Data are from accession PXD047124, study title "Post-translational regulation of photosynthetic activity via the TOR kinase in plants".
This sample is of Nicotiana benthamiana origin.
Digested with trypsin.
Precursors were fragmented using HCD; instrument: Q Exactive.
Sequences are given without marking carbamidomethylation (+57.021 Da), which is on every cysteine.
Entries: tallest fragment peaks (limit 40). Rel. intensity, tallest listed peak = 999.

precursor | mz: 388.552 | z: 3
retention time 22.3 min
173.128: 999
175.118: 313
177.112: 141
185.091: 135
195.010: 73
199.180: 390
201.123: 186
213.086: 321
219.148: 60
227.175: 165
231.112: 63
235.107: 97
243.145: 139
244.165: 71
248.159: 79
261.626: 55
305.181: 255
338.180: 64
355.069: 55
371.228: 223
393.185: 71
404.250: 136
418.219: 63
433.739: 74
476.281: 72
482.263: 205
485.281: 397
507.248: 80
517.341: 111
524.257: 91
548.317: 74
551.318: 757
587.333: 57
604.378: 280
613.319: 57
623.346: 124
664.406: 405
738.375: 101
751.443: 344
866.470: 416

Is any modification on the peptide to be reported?
No modifications to list.

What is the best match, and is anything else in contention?
SLPDFSTLRK
P(correct): 99%
Runners-up: -

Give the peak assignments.
173.128: a2
866.470: y7
751.443: y6
604.378: y5
482.263: y8 2+
201.123: b2
517.341: y4
433.739: y7 2+

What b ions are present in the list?
b2.

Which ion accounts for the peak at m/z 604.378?
At m/z 604.378 the ion is y5, which denotes the last 5 residues (STLRK), charge 1+.

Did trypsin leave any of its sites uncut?
n = 1; after R9.